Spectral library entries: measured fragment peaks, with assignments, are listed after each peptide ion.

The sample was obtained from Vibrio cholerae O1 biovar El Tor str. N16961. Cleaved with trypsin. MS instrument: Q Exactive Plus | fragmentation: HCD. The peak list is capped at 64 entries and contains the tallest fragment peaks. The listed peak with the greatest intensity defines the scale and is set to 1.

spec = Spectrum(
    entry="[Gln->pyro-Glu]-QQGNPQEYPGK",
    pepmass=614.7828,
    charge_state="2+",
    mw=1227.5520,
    mz=np.array([481.204, 818.400, 301.185, 435.199, 407.203, 240.096, 366.138, 561.160, 389.194, 417.188, 355.160, 518.222, 464.247, 453.207, 226.118, 406.194, 543.149, 122.081, 480.190, 204.134, 379.210, 134.993, 409.704, 103.021, 129.102, 361.199, 205.035, 349.113, 129.065, 147.112, 212.102, 383.165, 283.176, 515.155, 452.197, 593.289, 463.197, 127.050, 297.118, 152.056, 575.279, 490.228, 405.188, 416.176, 619.242, 411.159, 371.182, 136.075, 394.135, 721.344, 223.071, 399.177, 241.019, 469.151, 497.145, 800.382, 189.056, 748.285, 765.314, 144.076, 818.556, 434.188, 388.184, 174.159]),
    intensity=np.array([1.00, 0.64, 0.61, 0.45, 0.43, 0.40, 0.39, 0.36, 0.31, 0.27, 0.26, 0.23, 0.21, 0.21, 0.21, 0.14, 0.14, 0.13, 0.12, 0.12, 0.11, 0.11, 0.10, 0.10, 0.10, 0.09, 0.09, 0.09, 0.09, 0.09, 0.08, 0.08, 0.08, 0.08, 0.08, 0.08, 0.07, 0.07, 0.07, 0.07, 0.07, 0.07, 0.07, 0.07, 0.07, 0.07, 0.07, 0.06, 0.06, 0.05, 0.05, 0.05, 0.05, 0.03, 0.03, 0.03, 0.03, 0.03, 0.03, 0.03, 0.03, 0.02, 0.02, 0.02]),
    ion=["", "y7", "y3", "", "", "b2", "", "", "", "", "int(PQE)", "int(PQEY)", "y4", "", "", "", "", "", "", "y2", "", "", "y7^2", "", "y1-H2O", "", "", "", "", "y1", "a2", "a4", "y3-H2O", "", "", "y5", "", "", "b3", "", "y5-H2O", "", "", "", "b6-NH3", "b4", "", "imm(Y)", "b4-NH3", "y6", "b2-NH3", "", "", "", "", "y7-H2O", "", "b7-NH3", "b7", "", "", "", "", ""]
)
Estimated confidence: 99%